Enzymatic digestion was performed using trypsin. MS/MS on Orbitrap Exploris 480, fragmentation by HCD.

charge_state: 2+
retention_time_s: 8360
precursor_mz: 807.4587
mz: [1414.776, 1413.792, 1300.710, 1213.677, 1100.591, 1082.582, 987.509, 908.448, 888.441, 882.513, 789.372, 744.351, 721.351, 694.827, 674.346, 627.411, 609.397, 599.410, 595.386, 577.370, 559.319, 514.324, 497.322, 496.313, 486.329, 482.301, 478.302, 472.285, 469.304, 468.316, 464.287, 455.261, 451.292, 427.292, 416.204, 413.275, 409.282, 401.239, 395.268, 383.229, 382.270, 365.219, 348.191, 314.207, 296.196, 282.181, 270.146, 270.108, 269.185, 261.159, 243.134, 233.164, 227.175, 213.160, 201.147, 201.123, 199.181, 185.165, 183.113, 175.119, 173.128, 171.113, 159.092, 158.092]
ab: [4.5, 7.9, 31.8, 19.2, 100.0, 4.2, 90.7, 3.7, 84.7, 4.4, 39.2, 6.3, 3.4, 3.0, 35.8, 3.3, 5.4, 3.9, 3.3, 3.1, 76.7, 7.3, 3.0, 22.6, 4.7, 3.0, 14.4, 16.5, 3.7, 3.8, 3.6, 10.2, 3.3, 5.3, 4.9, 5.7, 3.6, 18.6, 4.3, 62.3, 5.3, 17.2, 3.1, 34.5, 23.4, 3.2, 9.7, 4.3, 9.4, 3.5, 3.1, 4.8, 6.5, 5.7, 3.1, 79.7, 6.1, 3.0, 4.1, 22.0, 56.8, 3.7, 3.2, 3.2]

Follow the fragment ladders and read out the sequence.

Precursor at m/z 807.4587 and 2+, hence neutral mass 1612.903 Da.

y ions, from the C-terminus, starting at water plus a proton (19.018):
y1 175.119: +156.101 = R
y? 472.285: +297.166 = an unassigned stretch
y? 559.319: +87.034 = S
y? 674.346: +115.027 = D
y? 789.372: +115.026 = D
y? 888.441: +99.069 = V
y? 987.509: +99.068 = V
y? 1100.591: +113.082 = L/I
y? 1213.677: +113.086 = L/I
y? 1300.710: +87.033 = S
y? 1413.792: +113.082 = L/I
Subtract the last y ion from the whole peptide (MH+): 200.12 = perhaps L/I + S, or T + V (order unknown)

Reading the b ions from the N-terminus, with a proton (1.007) as the start:
b2 201.123: +200.116 = perhaps L/I + S, or T + V (order unknown)
b3 314.207: +113.084 = L/I
b4 401.239: +87.032 = S
b5 514.324: +113.085 = L/I
b6 627.411: +113.087 = L/I

Reading, N- to C-terminus: {200.116}LSLLVVDDS{297.166}R (unresolved stretches are given as masses). Each L may be isoleucine.

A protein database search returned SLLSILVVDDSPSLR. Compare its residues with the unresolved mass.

Gap 200.116 -> SL (200.116)
Gap 297.166 -> PSL (297.169)
Total: 1612.904 Da calculated, 1612.903 Da from the precursor.

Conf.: very strong
Peak annotations:
175.119	y1
472.285	y4
559.319	y5
674.346	y6
789.372	y7
888.441	y8
987.509	y9
1100.591	y10
1213.677	y11
1300.710	y12
1413.792	y13
201.123	b2
314.207	b3
401.239	b4
514.324	b5
627.411	b6
158.092	y1-NH3
455.261	y4-NH3
1082.582	y10-H2O
183.113	b2-H2O
296.196	b3-H2O
383.229	b4-H2O
496.313	b5-H2O
609.397	b6-H2O
173.128	a2
486.329	a5
599.410	a6
185.165	int LV-CO
199.181	int LL-CO
213.160	int LV
227.175	int LL
413.275	int SILV
427.292	int LLSI